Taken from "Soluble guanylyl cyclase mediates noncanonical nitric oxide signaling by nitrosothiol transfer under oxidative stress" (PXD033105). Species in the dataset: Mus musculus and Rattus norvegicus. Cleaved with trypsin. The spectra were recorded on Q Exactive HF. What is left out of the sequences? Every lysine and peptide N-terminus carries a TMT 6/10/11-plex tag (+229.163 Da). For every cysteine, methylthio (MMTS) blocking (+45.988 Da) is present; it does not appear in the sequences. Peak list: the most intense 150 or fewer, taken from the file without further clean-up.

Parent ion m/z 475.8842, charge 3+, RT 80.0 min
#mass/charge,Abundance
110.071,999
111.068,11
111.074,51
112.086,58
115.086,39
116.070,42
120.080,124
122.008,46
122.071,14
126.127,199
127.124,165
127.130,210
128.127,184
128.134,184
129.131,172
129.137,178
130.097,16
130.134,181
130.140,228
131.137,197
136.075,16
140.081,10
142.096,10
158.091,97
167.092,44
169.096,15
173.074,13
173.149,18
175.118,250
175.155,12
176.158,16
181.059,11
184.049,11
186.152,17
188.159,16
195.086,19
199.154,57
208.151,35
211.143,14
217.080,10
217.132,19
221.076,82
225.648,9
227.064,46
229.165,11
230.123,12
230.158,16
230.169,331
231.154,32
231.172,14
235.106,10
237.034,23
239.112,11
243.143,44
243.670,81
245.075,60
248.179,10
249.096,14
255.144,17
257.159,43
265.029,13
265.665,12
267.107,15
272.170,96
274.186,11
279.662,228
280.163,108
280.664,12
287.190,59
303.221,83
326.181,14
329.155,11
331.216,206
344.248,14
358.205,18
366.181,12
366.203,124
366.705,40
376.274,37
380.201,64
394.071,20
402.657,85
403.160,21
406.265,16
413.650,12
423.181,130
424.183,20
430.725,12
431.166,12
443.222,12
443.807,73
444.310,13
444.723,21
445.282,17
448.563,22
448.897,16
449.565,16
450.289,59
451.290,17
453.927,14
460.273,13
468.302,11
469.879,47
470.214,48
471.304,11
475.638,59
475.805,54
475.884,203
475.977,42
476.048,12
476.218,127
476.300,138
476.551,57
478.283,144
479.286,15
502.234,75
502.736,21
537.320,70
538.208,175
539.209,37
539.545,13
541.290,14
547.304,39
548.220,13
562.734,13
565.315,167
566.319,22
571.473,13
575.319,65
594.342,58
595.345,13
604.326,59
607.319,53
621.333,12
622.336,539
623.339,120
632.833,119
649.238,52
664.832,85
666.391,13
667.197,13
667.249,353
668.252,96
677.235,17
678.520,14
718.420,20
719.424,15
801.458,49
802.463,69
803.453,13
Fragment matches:
* 175.118 = y1
* 274.186 = y2
* 423.181 = y3
* 538.208 = y4
* 667.249 = y5
* 402.657 = y6^2
* 431.166 = y7^2
* 548.220 = y9^2
* 331.216 = b1
* 478.283 = b2
* 565.315 = b3
* 622.336 = b4
* 380.201 = b5^2
* 444.723 = b6^2
* 502.234 = b7^2
* 158.091 = y1-NH3
* 257.159 = y2-NH3
* 649.238 = y5-H2O
* 460.273 = b2-H2O
* 547.304 = b3-H2O
* 604.326 = b4-H2O
* 303.221 = a1
* 450.289 = a2
* 537.320 = a3
* 594.342 = a4
* 469.879 = p-H2O^3
* 475.884 = p^3
* 167.092 = internal GH-CO
* 195.086 = internal GH
* 217.080 = internal ED-CO
* 227.064 = internal ED-H2O
* 235.106 = internal FS
* 237.034 = internal DC-CO
* 239.112 = internal HE-CO
* 245.075 = internal ED
* 249.096 = internal HE-H2O
* 265.029 = internal DC
* 267.107 = internal HE
* 394.071 = internal EDC
* 110.071 = immonium H
* 112.086 = immonium R-NH3
* 120.080 = immonium F
* 230.169 = whole tag
* 126.127 = reporter ion
* 127.124 = reporter ion
* 127.130 = reporter ion
* 128.127 = reporter ion
* 128.134 = reporter ion
* 129.131 = reporter ion
* 129.137 = reporter ion
* 130.134 = reporter ion
* 130.140 = reporter ion
* 131.137 = reporter ion
* 111.074 = immonium H isotope
* 231.172 = whole tag isotope
* 403.160 = y6^2 isotope
* 424.183 = y3 isotope
* 451.290 = a2 isotope
* 470.214 = p-H2O^3 isotope
* 476.218 = p^3 isotope
* 476.551 = p^3 2nd isotope
* 479.286 = b2 isotope
* 502.736 = b7^2 isotope
* 539.209 = y4 isotope
* 566.319 = b3 isotope
* 595.345 = a4 isotope
* 623.339 = b4 isotope
* 668.252 = y5 isotope
Peptide call: TFSGHEDCVR
Match probability: 99%
Modifications: only the fixed ones | Elemental formula: C56[13C]4H93N16[15N]O19S2 | Theoretical neutral mass: 1424.6380 Da | Error: -5.0 ppm | Bond coverage: 9 of 9 | Protein match: Phospholipase A-2-activating protein (Plaa, P54319) | Taxon: Rattus norvegicus | Neutral mass: 1424.631 Da | Order not fixed by the main ion series: none